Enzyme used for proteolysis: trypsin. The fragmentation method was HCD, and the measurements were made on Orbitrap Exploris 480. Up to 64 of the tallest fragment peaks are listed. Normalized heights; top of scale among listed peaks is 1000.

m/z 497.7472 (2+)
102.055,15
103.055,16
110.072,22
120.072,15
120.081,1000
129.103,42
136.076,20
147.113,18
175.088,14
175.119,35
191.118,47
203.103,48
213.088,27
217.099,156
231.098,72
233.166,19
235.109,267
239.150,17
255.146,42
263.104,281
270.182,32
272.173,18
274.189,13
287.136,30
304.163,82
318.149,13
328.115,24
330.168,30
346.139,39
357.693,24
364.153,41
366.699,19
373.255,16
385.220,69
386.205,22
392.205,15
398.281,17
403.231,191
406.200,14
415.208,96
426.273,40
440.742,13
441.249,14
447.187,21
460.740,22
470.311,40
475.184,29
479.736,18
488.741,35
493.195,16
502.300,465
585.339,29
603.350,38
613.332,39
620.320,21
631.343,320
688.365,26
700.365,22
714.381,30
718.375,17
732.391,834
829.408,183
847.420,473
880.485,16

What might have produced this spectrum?
1. FDTEVVRE 99%

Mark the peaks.
102.055 [imm. E], 120.081 [imm. F], 203.103 [int. TE-CO], 213.088 [int. TE-H2O], 231.098 [int. TE], 235.109 [a2], 263.104 [b2], 287.136 [y2-NH3], 304.163 [y2], 330.168 [int. TEV], 346.139 [b3-H2O], 357.693 [y6-H2O++], 364.153 [b3], 366.699 [y6++], 385.220 [y3-H2O], 386.205 [y3-NH3], 403.231 [y3], 475.184 [b4-H2O], 488.741 [precursor-H2O++], 493.195 [b4], 502.300 [y4], 613.332 [y5-H2O], 631.343 [y5], 714.381 [y6-H2O], 732.391 [y6]